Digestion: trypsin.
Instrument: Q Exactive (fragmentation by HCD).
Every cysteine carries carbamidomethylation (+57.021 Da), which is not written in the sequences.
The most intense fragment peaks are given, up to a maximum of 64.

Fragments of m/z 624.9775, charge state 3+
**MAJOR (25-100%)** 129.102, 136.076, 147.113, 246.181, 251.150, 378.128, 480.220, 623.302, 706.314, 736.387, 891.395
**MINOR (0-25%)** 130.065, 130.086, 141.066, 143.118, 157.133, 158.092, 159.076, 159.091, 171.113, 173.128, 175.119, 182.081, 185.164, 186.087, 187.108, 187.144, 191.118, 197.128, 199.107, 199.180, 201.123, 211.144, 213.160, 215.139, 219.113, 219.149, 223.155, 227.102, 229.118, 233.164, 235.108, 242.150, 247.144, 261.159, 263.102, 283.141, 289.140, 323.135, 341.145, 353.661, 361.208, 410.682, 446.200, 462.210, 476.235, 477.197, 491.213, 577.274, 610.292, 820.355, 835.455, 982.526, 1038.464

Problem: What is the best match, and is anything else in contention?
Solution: HLGGDPENAFVIFDDVK
Confidence in the match: 99%

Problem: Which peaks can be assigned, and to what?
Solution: 129.102 = y1-H2O, 130.086 = y1-NH3, 143.118 = internal-LG-CO, 147.113 = y1, 158.092 = internal-NA-CO, 171.113 = internal-LG, 185.164 = internal-VI-CO, 186.087 = internal-NA, 191.118 = internal-AF-CO, 199.107 = internal-PE-CO, 213.160 = internal-VI, 219.113 = internal-AF, 219.149 = internal-FV-CO, 223.155 = a2, 227.102 = internal-PE, 233.164 = internal-IF-CO, 235.108 = internal-FD-CO, 246.181 = y2, 247.144 = internal-FV, 251.150 = b2, 261.159 = internal-IF, 263.102 = internal-FD, 289.140 = b6++, 323.135 = internal-PEN-H2O, 341.145 = internal-PEN, 353.661 = b7++, 361.208 = y3, 378.128 = internal-FDD, 410.682 = b8++, 446.200 = b9++, 462.210 = b5-H2O, 476.235 = y4, 477.197 = internal-FDDV, 480.220 = b5, 491.213 = internal-IFDD, 577.274 = b6, 623.302 = y5, 706.314 = b7, 736.387 = y6, 820.355 = b8, 835.455 = y7, 891.395 = b9, 982.526 = y8, 1038.464 = b10

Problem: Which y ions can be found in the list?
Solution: y1, y2, y3, y4, y5, y6, y7 and y8.